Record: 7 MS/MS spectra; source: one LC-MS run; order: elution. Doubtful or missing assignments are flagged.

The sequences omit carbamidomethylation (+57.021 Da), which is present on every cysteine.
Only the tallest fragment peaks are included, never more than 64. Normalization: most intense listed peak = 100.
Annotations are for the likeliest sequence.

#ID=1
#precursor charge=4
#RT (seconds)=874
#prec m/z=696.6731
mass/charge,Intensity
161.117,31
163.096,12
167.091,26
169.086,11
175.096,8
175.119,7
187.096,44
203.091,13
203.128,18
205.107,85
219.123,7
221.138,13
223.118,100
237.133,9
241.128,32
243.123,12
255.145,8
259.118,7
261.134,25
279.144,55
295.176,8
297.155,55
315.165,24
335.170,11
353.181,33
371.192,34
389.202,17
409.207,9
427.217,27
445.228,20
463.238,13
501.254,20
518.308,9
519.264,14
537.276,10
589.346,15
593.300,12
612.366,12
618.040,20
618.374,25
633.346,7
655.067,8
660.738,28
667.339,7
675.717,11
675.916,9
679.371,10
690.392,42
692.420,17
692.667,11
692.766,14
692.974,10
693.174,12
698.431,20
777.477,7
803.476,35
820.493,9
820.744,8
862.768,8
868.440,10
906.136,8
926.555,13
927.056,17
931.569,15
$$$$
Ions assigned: -
Interpretation: no reliable match
Measured neutral mass: 2782.663 Da

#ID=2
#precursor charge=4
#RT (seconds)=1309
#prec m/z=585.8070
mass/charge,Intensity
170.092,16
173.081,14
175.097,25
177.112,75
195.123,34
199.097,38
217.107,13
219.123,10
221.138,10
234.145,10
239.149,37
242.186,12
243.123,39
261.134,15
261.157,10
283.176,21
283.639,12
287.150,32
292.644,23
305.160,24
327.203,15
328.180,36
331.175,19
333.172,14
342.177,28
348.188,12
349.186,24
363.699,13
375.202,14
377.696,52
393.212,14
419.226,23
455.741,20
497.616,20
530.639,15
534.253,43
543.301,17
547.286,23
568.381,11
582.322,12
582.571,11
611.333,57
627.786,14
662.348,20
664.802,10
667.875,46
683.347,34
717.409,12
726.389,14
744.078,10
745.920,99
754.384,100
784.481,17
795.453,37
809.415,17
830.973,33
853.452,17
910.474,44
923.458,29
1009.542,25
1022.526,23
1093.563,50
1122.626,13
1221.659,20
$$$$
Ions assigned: -
Interpretation: no peptide assigned
Measured neutral mass: 2339.199 Da

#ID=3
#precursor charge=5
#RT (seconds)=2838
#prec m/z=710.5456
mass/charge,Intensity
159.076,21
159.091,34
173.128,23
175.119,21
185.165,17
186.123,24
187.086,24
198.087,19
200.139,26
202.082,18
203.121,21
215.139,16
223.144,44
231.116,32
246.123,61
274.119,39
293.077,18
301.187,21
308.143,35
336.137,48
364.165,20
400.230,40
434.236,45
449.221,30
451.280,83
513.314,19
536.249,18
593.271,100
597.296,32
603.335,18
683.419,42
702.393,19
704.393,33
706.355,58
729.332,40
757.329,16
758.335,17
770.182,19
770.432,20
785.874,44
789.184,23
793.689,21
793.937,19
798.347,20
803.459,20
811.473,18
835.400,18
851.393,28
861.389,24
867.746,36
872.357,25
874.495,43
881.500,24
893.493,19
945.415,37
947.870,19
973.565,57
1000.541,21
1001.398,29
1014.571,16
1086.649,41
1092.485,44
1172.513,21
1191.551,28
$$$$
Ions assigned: -
Interpretation: no peptide assigned
Measured neutral mass: 3547.692 Da
Some peaks fit a peptide that may have been co-isolated: GTGIVSAPVPKKLLTMAGIEDCYTSAR/4 at m/z 709.62, with b2 159.076, y1 175.119, y4 434.236, y5 597.296, y6 757.329, y7 872.357, y8 1001.398

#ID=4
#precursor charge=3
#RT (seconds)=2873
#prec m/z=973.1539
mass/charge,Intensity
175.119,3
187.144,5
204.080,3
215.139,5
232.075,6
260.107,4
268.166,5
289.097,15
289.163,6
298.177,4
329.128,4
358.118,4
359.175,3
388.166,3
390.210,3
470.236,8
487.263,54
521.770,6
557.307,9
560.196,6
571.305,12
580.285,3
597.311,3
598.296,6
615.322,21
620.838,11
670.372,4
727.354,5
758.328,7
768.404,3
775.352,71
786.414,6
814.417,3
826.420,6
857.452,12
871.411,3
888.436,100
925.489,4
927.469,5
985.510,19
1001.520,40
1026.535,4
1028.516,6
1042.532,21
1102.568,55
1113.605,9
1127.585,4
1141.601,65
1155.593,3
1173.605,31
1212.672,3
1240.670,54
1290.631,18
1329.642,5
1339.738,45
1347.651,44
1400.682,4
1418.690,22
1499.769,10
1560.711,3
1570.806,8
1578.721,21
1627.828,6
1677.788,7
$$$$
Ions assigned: -
Interpretation: no confident match
Measured neutral mass: 2916.440 Da

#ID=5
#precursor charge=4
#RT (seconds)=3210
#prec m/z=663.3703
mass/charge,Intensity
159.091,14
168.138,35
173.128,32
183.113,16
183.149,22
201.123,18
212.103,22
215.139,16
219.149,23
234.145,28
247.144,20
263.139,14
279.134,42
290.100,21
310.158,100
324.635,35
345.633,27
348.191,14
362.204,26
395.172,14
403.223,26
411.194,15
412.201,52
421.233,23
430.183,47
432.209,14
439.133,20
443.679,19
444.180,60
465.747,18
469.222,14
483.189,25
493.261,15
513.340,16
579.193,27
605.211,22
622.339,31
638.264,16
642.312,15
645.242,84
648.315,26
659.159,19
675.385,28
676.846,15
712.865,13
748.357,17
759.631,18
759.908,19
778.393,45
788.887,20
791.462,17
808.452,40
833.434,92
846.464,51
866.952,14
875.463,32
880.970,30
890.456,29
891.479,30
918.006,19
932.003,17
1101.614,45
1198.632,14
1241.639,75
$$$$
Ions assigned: -
Interpretation: no confident match
Measured neutral mass: 2649.452 Da

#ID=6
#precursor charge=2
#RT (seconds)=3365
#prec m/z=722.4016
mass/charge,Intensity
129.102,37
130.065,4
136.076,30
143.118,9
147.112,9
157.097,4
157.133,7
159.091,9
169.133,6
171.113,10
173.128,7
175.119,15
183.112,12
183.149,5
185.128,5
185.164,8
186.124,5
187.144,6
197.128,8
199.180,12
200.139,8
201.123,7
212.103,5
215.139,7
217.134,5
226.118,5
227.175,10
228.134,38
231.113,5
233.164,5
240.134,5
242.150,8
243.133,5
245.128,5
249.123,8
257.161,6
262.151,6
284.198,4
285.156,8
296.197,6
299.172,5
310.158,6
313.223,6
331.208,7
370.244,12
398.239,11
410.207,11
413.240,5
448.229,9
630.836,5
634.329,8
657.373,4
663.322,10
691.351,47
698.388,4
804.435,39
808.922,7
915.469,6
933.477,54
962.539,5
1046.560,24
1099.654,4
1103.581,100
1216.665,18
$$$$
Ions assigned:
143.118,immonium K(ac)
175.119,y1
200.139,a2
228.134,b2
245.128,y2-NH3
262.151,y2
285.156,int(NIG)
313.223,a3
370.244,a4
398.239,b4
413.240,int(LK[+42.0106]E)
1046.560,y8
1103.581,y9
1216.665,y10
Interpretation: INIGFPQLK[+42.0106]ESR
Confidence: moderate
Measured neutral mass: 1442.789 Da

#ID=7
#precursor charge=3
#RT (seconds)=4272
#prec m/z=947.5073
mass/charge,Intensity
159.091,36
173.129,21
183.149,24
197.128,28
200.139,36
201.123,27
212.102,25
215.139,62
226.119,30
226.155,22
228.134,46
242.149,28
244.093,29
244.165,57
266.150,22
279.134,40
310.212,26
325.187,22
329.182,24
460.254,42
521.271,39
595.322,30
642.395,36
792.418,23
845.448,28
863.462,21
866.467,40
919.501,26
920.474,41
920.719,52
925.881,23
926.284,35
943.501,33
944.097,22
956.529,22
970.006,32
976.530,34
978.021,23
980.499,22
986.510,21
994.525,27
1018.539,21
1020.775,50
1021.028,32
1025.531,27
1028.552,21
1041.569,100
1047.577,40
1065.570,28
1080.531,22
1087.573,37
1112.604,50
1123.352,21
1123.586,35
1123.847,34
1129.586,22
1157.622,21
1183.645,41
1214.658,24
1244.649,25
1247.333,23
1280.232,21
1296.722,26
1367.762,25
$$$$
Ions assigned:
201.123,b3^2
792.418,y7
986.510,y20^2
1025.531,y9-NH3
1112.604,b11
Interpretation: MIRNVVVGVSGGVDSAVSAHLLAEQGFK
Confidence: very low
Competing matches: DRQLLAAFHFLLESAHVHLHRSSR - very low
Another sequence also explains some of the peaks.
Measured neutral mass: 2839.500 Da

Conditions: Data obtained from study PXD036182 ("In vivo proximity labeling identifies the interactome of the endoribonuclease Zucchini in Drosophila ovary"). Organism of origin: Drosophila melanogaster. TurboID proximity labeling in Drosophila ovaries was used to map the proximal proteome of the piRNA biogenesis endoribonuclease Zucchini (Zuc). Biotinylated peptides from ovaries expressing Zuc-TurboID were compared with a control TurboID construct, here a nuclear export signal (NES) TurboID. Ovaries lysed in SDS, acetone precipitated, urea denatured, reduced, alkylated, trypsin digested; biotinylated peptides enriched on streptavidin beads and eluted with acetonitrile/TFA; label-free LC-MS/MS on Orbitrap Eclipse. Experimental condition: material: ovary; genotype: transgenic Zucchini-TurboID; treatment: bait: Zucchini-TurboID; extract: streptavidin-enriched biotinylated peptides. The protein sample was treated with trypsin for digestion. Measured on Orbitrap Eclipse (HCD).